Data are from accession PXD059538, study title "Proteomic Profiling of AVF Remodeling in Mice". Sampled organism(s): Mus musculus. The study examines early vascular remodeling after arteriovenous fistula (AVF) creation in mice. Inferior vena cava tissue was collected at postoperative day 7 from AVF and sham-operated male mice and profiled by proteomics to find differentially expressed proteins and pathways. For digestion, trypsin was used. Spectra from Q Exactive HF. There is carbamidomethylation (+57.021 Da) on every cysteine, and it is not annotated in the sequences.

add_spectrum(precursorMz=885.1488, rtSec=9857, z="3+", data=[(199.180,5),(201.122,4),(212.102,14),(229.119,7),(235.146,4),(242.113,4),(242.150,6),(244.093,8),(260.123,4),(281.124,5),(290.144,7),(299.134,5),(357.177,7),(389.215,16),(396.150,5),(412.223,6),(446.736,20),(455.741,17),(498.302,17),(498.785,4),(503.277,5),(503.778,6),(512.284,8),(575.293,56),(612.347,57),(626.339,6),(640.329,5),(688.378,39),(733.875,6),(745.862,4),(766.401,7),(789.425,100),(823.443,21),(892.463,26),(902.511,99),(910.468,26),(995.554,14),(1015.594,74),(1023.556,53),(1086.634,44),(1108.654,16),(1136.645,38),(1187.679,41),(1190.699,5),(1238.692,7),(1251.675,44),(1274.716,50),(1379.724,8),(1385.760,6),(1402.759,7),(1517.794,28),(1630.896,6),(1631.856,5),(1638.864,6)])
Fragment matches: y2 290.14; y3 389.22; y4 575.29; y5 688.38; y6 789.43; y7 902.51; y8 1015.59; y9 1086.63; y10 1187.68; y11 1274.72; y12 1402.76; y13 1517.79; y14 1630.90; b4 498.30; b5 612.35; b7 823.44; b7(2+) 412.22; b8 910.47; b8(2+) 455.74; b9 1023.56; b9(2+) 512.28; b10 1136.65; b11 1251.68; b11(2+) 626.34; b12 1379.72; b13(2+) 733.88; b15 1638.86; y12-17 1385.76; b8-18 892.46; b8-18(2+) 446.74; b9-18(2+) 503.28; a10 1108.65; int SL 201.12; int NP 212.10; int VE 229.12; int STA-18 242.11; int EN 244.09; int STA 260.12; int PNS-18 281.12; int PNS 299.13; int LDQ 357.18; int PNSLLD 640.33; b9-18(2+) isotope 503.78
Sequence: IRVENPNSLLDQSTALLTLWVDR
Conf.: 0.99
Modifications: none | Elemental formula: C117H193N33O37 | Intensity explained: 94% | Backbone bonds with an ion: 17 of 22 | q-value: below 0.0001 | Taxon: Mus musculus | Order taken from the database: I1-E4, P6-N7, D22-R23